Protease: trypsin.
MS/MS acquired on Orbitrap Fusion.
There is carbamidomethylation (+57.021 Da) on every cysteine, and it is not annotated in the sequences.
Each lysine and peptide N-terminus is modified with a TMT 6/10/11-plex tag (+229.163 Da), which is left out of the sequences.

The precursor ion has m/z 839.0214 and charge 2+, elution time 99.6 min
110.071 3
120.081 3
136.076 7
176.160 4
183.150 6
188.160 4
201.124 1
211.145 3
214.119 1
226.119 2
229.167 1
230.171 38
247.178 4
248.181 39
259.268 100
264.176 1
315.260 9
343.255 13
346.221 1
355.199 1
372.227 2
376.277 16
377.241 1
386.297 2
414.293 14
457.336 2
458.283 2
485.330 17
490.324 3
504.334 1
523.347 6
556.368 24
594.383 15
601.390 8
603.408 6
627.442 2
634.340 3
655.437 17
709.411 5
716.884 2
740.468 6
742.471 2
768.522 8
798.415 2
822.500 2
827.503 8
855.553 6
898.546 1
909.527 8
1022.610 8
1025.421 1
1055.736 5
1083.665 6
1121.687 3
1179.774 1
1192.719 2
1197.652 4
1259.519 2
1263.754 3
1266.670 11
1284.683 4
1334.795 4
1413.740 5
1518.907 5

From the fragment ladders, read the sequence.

For precursor m/z 839.0214 and charge 2+: neutral mass 1676.028 Da.

y series, read from the C-terminus, beginning at water plus a proton (19.018):
y1 376.277: +357.259 = K(+229.16)
y2 523.347: +147.070 = F
y3 594.383: +71.036 = A
y4 709.411: +115.028 = maybe D
y5 822.500: +113.089 = L/I
y6 909.527: +87.027 = S
y7 1022.610: +113.083 = L/I
y8 1121.687: +99.077 = V
y9 1192.719: +71.032 = A
y10 1263.754: +71.035 = A
y11 1334.795: +71.041 = A
What remains between the final y ion and the whole peptide (MH+)? 342.24 = L/I with the terminal +229.16

b ladder, read from the N-terminal end, beginning with a proton (1.007):
b1 343.255: +342.248 = L/I with the terminal +229.16
b2 414.293: +71.038 = A
b3 485.330: +71.037 = A
b4 556.368: +71.038 = A
b5 655.437: +99.069 = V
b6 768.522: +113.085 = L/I
b7 855.553: +87.031 = S
b9 1083.665: +228.112 = a gap that fits D + L/I, or E + V, or M + P (order open)
MH+ - H2O - last b ion: 575.36 = a stretch that the mass alone does not identify

Partial sequence: LAAAVLSL{115.028}AFK. Leu and Ile weigh the same, so both are written L.

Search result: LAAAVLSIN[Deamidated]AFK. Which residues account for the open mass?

- N[Deamidated]: calculated 115.027, observed 115.028
The whole peptide comes to 1676.028 Da, against 1676.028 measured.

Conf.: 0.99
Labelled peaks:
y1 376.277
y2 523.347
y3 594.383
y4 709.411
y5 822.500
y6 909.527
y7 1022.610
y8 1121.687
y9 1192.719
y10 1263.754
y11 1334.795
b1 343.255
b2 414.293
b3 485.330
b4 556.368
b5 655.437
b6 768.522
b7 855.553
b9 1083.665
a1 315.260
a2 386.297
a3 457.336
a5 627.442
int(AAA) 214.119
Imm-F 120.081
cleaved tag 230.171